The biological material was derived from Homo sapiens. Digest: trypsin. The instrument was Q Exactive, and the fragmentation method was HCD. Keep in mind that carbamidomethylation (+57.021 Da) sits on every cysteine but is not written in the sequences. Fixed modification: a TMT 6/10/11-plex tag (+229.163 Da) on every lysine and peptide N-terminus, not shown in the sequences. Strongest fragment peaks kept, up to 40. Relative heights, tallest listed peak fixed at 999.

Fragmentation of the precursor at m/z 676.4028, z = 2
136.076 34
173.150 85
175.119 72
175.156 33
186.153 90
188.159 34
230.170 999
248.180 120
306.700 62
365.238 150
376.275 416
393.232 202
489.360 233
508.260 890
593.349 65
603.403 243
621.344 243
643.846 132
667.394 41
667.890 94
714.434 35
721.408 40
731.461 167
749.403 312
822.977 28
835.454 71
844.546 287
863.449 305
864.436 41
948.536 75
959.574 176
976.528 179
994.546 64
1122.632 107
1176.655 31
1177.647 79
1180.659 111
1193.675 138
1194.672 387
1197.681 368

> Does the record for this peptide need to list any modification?
Modifications to report: none.

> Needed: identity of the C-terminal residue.
Lysine (K)

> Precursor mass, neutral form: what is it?
It is 1350.791 Da, since (m/z − 1.00728) × 2 gives that value.

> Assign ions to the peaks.
* 136.076 = imm(Y)
* 230.170 = whole tag
* 365.238 = a1
* 376.275 = y1
* 393.232 = b1
* 489.360 = y2
* 508.260 = b2
* 593.349 = a3
* 603.403 = y3
* 621.344 = b3
* 667.394 = p-H2O^2
* 667.890 = p-NH3^2
* 714.434 = y4-NH3
* 721.408 = a4
* 731.461 = y4
* 749.403 = b4
* 835.454 = a5
* 844.546 = y5
* 863.449 = b5
* 948.536 = a6
* 959.574 = y6
* 976.528 = b6

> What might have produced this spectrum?
YDLQNLK
Posterior probability: 99%

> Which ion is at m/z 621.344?
The ion at m/z 621.344 is b3, corresponding to the first 3 residues (YDL), charge 1+.